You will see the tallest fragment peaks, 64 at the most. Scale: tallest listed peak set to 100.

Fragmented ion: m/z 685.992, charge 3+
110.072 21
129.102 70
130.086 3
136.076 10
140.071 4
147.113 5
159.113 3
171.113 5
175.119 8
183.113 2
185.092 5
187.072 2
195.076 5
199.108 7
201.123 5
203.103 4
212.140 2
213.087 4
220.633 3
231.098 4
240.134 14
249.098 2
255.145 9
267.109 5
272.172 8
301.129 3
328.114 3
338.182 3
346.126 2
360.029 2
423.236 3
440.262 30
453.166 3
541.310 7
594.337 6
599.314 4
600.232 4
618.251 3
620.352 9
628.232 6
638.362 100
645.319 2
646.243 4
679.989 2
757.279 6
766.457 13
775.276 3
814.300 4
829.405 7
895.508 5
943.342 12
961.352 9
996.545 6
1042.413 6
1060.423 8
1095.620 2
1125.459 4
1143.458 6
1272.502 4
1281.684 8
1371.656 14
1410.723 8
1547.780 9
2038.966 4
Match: ETDYHEGEVTEKPTPAPR [99%]
Modified residues: none
Backbone bonds with an ion: 14 of 17
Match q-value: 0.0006
Precursor neutral mass: 2054.954 Da
Fragment assignments:
immonium H 110.072
immonium Y 136.076
int. PT-CO 171.113
y1 175.119
int. VT-H2O 183.113
int. EG 187.072
int. PT 199.108
int. VT 201.123
a2 203.103
b2-H2O 213.087
y4 2+ 220.633
b2 231.098
int. HE-H2O 249.098
y2-NH3 255.145
int. HE 267.109
y2 272.172
int. YH 301.129
b3-H2O 328.114
b3 346.126
y4-NH3 423.236
y4 440.262
y5 541.310
a5 618.251
y6-H2O 620.352
b5-H2O 628.232
y6 638.362
b5 646.243
prec-H2O 3+ 679.989
b6-H2O 757.279
y7 766.457
b7-H2O 814.300
y8 895.508
b8-H2O 943.342
b8 961.352
y9 996.545
b9-H2O 1042.413
b9 1060.423
y10 1095.620
b10-H2O 1143.458
b11-H2O 1272.502
y12 1281.684
y13 1410.723
y14 1547.780

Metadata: The study's record names Spodoptera frugiperda and Trichoplusia ni. The sample was digested using trypsin. Peaks come from MaxQuant's processed lists, in which most multiply charged fragments are given as 1+.